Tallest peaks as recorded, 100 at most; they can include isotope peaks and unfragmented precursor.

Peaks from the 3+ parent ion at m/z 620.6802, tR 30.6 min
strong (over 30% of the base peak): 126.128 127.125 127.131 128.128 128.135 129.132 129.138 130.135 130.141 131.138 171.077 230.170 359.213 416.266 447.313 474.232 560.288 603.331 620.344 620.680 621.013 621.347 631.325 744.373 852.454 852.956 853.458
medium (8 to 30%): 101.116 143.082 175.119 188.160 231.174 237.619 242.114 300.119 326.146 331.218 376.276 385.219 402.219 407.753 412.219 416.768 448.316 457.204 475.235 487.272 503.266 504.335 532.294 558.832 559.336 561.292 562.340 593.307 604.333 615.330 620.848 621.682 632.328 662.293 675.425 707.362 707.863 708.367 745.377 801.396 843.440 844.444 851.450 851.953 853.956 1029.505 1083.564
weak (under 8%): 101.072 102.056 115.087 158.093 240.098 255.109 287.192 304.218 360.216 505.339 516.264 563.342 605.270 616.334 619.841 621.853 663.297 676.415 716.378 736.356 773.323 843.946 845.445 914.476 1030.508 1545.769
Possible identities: {"[TMT6plex]-EQQEVADRLDAK[TMT6plex]": 0.99}
Modifications: a TMT 6/10/11-plex tag on the N-terminus and a TMT 6/10/11-plex tag on K12; Chemical formula: C73[13C]8H136N20[15N]2O27; Matched intensity: 66%; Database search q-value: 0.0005; Species: Mus musculus; Observed mass: 1859.019 Da; Stretches of unproven order: none
Marked peaks: cleaved tag (230.170) | p^3+ isotope (621.013) | p^3+ (620.680) | tag reporter (130.135) | tag reporter (129.138) | tag reporter (128.128) | tag reporter (129.132) | y2 (447.313) | tag reporter (128.135) | p^3+ 2nd isotope (621.347) | tag reporter (127.131) | tag reporter (130.141) | tag reporter (127.125) | tag reporter (126.128) | tag reporter (131.138) | y5^2+ (416.266) | b4 (744.373) | b1 (359.213) | b10^2+ (707.362) | y1 (376.276) | y3 (562.340) | b5 (843.440) | b10^2+ isotope (707.863) | b3 (615.330) | y5^2+ isotope (416.768) | p^3+ 3rd isotope (621.682) | b5 isotope (844.444) | y2 isotope (448.316) | b7 (1029.505) | a1 (331.218) | b2 (487.272) | y4 (675.425) | b4 isotope (745.377) | y8^2+ (558.832) | b10^2+ 2nd isotope (708.367) | b8^2+ (593.307) | internal DRL (385.219) | y8^2+ isotope (559.336) | y5-17^2+ (407.753) | cleaved tag isotope (231.174) | a4 (716.378) | b6 (914.476) | b7 isotope (1030.508) | y3 isotope (563.342) | immonium E (102.056) | immonium Q (101.072) | b1 isotope (360.216) | b3 isotope (616.334) | b5 2nd isotope (845.445)

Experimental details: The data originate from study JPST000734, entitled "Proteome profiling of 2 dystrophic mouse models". The sample was prepared from Mus musculus. The enzyme used for digestion was trypsin. Mass spectrometer Q Exactive, fragmentation HCD.